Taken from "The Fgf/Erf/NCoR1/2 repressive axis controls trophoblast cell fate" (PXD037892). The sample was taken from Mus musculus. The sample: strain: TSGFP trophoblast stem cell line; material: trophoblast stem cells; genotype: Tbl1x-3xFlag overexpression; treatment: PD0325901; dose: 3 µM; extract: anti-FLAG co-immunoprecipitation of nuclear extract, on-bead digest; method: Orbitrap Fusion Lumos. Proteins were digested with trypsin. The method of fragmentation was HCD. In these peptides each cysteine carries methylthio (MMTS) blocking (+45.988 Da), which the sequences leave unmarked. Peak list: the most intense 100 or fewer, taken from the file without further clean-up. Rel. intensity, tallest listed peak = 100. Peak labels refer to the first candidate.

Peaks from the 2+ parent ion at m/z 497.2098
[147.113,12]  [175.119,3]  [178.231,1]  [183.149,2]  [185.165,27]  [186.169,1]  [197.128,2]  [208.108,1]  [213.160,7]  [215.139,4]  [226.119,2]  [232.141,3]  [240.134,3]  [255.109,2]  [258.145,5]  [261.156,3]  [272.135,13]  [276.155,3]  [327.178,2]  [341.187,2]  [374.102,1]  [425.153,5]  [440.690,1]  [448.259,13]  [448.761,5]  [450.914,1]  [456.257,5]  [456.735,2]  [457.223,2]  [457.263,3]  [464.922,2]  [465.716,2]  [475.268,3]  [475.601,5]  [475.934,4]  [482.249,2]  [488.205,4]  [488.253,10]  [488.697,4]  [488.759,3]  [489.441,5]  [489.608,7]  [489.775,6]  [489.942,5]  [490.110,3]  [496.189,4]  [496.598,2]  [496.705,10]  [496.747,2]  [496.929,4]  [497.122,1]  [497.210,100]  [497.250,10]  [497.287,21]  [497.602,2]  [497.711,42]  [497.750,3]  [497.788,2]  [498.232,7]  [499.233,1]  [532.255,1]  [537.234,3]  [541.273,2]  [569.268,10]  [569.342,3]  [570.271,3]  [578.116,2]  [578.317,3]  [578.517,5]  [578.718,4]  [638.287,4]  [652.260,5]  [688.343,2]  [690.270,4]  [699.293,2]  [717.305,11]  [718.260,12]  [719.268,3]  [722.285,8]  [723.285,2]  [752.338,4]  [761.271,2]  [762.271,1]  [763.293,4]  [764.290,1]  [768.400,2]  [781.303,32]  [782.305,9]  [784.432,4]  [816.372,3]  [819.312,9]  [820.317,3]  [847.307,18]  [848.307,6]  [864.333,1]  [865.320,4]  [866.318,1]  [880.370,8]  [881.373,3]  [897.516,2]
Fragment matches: 147.11 (y1) | 276.16 (y2) | 425.15 (y3) | 722.29 (y6) | 272.14 (b2) | 569.27 (b5) | 718.26 (b6) | 847.31 (b7) | 258.15 (y2-H2O) | 255.11 (b2-NH3) | 541.27 (a5) | 690.27 (a6) | 819.31 (a7) | 488.21 (prec-H2O 2+) | 488.70 (prec-NH3 2+) | 497.21 (prec 2+) | 570.27 (b5 isotope) | 719.27 (b6 isotope) | 723.29 (y6 isotope) | 820.32 (a7 isotope) | 848.31 (b7 isotope)
Suggested sequence: RDPEACEK
Certainty: 90%
Modified residues: only the fixed ones
Formula: C38H64N12O15S2
Intensity explained: 37%
Taxon: Mus musculus
Precursor neutral mass: 992.405 Da
Looks chimeric with: LVEDM[Oxidation]ENK [z=2] - 213.16 (b2) | 261.16 (y2) | 537.23 (y4) | 652.26 (y5) | 781.30 (y6) | 880.37 (y7)